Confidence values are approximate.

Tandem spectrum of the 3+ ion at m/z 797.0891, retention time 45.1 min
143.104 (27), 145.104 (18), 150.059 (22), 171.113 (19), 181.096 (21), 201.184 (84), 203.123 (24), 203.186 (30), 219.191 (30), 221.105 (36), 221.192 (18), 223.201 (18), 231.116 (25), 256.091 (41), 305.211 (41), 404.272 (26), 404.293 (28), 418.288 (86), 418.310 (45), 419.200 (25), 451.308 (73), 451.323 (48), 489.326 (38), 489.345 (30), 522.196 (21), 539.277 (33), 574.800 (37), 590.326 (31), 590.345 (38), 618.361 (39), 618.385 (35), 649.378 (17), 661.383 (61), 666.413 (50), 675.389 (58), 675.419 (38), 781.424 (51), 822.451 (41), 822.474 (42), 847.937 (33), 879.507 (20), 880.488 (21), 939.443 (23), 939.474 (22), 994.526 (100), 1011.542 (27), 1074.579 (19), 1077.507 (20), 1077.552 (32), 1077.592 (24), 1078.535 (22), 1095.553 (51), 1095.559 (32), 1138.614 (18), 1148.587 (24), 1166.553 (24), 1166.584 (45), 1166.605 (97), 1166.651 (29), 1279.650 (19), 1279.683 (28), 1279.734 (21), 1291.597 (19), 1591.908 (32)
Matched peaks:
ion	m/z
y_1	451.323
y_3	666.413
y_4	781.424
y_5	880.488
y_6	1011.542
b_1	418.288
b_2	489.326
b_3	618.385
b_4	675.389
b_5	822.474
b_7	994.526
b_8	1095.559
b_9	1166.605
b_10	1279.683
y_3-NH3	649.378
b_8-H2O	1077.552
b_9-H2O	1148.587
whole tag	305.211
Best candidate: (itraq8)-IAEGFGDTALVMVDNTK(itraq8) (prob. 0.90)
Modified residues: an iTRAQ 8-plex tag on the N-terminus and an iTRAQ 8-plex tag on K17 | Molecular formula: C91[13C]14H173N25[15N]2O33S | Theoretical neutral mass: 2388.2820 Da | Bond coverage: 14 of 16 | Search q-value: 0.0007 | Organism: Felis catus | Precursor neutral mass: 2388.245 Da

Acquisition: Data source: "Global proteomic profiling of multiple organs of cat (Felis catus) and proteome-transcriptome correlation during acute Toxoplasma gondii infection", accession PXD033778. Biological source: Felis catus. Experimental condition: time: 7 days post-infection. Proteins were digested with trypsin. The mass spectrometer was TripleTOF 5600.